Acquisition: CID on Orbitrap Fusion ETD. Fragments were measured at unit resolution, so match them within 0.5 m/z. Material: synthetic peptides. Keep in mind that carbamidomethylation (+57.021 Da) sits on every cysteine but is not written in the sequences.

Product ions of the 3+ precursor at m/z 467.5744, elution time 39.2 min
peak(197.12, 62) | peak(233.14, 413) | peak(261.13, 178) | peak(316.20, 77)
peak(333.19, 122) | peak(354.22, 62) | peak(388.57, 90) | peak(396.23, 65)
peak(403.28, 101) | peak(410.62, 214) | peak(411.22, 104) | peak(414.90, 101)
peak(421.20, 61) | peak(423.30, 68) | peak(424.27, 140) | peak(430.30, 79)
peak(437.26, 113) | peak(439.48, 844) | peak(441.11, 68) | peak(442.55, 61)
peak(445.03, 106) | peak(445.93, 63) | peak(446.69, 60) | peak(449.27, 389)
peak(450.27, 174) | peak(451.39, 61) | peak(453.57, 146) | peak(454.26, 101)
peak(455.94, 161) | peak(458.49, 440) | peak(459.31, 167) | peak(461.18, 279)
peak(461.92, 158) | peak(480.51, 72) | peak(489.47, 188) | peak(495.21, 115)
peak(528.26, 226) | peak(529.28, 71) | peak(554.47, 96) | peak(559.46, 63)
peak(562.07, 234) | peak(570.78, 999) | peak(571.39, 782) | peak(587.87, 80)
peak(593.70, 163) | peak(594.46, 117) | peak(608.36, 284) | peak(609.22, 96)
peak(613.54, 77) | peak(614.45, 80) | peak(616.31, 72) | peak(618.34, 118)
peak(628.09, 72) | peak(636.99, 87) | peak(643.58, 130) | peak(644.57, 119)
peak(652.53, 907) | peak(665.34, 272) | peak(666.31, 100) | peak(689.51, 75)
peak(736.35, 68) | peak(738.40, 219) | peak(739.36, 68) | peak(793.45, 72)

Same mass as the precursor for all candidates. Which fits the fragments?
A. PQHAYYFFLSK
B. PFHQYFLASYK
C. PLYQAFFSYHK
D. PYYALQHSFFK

Candidate D, PYYALQHSFFK.

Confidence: secure
Peak assignments:
* 233.14 = a2
* 261.13 = b2
* 333.19 = y5 2+
* 396.23 = a3
* 423.30 = y3-H2O
* 424.27 = b3
* 437.26 = b7 2+
* 441.11 = y3
* 489.47 = y8 2+
* 495.21 = b4
* 528.26 = y4
* 529.28 = y4 isotope
* 554.47 = b9 2+
* 570.78 = y9 2+
* 608.36 = b5
* 609.22 = b5 isotope
* 652.53 = y10 2+
* 665.34 = y5
* 666.31 = y5 isotope
* 736.35 = b6
* 793.45 = y6